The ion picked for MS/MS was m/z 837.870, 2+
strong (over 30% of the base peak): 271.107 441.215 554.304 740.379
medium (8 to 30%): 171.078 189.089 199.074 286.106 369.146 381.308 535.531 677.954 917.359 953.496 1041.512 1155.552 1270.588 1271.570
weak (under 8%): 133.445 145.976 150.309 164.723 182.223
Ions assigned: 189.089 = a2, 199.074 = b2-H2O, 271.107 = y2, 286.106 = b3-H2O, 441.215 = y4, 554.304 = y5, 740.379 = y6, 917.359 = b9-H2O, 953.496 = y8, 1155.552 = y10, 1270.588 = y11
Best candidate: ESSTDDSNVWIGLHD (0.99)
Calculated monoisotopic mass: 1673.7169 Da
Explained intensity: 78%
Cleavages seen: 7 of 14
Protein: Lithostathine-1-beta (REG1B, P48304)
Location: 90-104
Protein's organism: Homo sapiens
Observed mass: 1673.725 Da
Order not shown by the fragments: E1-T4, D6-S7, N8-V9, G12-L13, H14-D15

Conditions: The biological source of the sample is Homo sapiens. Peptides were fragmented with HCD.